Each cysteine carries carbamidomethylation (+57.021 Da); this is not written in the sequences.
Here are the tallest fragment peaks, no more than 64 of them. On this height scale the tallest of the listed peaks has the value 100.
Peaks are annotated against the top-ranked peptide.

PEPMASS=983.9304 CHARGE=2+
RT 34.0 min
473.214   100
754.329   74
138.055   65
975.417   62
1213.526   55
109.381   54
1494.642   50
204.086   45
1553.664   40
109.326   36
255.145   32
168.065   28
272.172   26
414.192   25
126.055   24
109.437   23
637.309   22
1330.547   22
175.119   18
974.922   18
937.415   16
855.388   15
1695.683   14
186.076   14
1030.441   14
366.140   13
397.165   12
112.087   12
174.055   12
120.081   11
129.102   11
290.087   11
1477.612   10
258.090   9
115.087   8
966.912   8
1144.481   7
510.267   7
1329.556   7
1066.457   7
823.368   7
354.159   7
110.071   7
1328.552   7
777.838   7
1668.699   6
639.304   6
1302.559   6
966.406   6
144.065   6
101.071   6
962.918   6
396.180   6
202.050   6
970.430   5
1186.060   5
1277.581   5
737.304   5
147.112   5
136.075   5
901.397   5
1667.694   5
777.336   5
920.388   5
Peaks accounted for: 101.071 imm(Q) | 112.087 imm(R-NH3) | 120.081 imm(F) | 175.119 y1 | 255.145 y2-NH3 | 258.090 b2 | 272.172 y2 | 396.180 b3-H2O | 397.165 b3-NH3 | 414.192 b3 | 473.214 y3-NH3 | 637.309 y4 | 639.304 b5 | 737.304 b6-NH3 | 754.329 b6 | 777.336 y12^2+ | 777.838 y12^2+ isotope | 823.368 y6 | 855.388 y13^2+ | 901.397 b7 | 920.388 y7-NH3 | 937.415 y7 | 974.922 parent-H2O^2+ | 975.417 parent-NH3^2+ | 1030.441 b8 | 1066.457 y8 | 1144.481 b9 | 1213.526 y9 | 1302.559 a11 | 1328.552 y10 | 1329.556 y10 isotope | 1330.547 b11 | 1477.612 b12 | 1553.664 y12 | 1667.694 a13 | 1668.699 a13 isotope | 1695.683 b13
Possible sequences:
#1 CPRPQDFENGEFW[Dioxidation]PR: 90%
Elemental formula: C86H119N25O27S
Precursor error: +1.8 ppm
Share of listed intensity explained: 60%
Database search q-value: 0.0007

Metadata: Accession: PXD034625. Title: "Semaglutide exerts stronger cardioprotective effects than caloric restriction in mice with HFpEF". The sample was obtained from Mus musculus. Experimental condition: material: blood plasma. Cleaved with trypsin. Ions fragmented via HCD.